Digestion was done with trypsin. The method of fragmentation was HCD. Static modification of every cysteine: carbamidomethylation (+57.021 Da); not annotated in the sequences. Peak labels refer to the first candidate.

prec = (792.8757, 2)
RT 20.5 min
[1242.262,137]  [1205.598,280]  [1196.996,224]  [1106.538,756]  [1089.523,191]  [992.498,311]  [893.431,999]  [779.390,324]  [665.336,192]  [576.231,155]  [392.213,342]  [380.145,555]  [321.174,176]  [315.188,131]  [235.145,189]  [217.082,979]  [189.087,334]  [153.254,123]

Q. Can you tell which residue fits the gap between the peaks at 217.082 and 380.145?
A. Peak-to-peak difference 163.063; matches tyrosine (Y), residue mass 163.063.

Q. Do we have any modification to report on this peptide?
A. Nope.

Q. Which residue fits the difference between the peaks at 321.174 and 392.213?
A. A gap of 71.039 fits alanine (A), residue mass 71.037.

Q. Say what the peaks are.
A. 321.174 [y3], 392.213 [y4], 665.336 [y7], 779.390 [y8], 893.431 [y9], 992.498 [y10], 1106.538 [y11], 1205.598 [y12], 217.082 [b2], 380.145 [b3], 1089.523 [y11-NH3], 576.231 [b5-NH3], 189.087 [a2]

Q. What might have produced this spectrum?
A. SEYVNVNNSSVASSK - 99%

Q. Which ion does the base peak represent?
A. It is y9 at m/z 893.431: the last 9 residues (NNSSVASSK), charge 1+.

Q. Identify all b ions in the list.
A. b2 and b3.

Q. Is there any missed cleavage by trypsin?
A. There are none.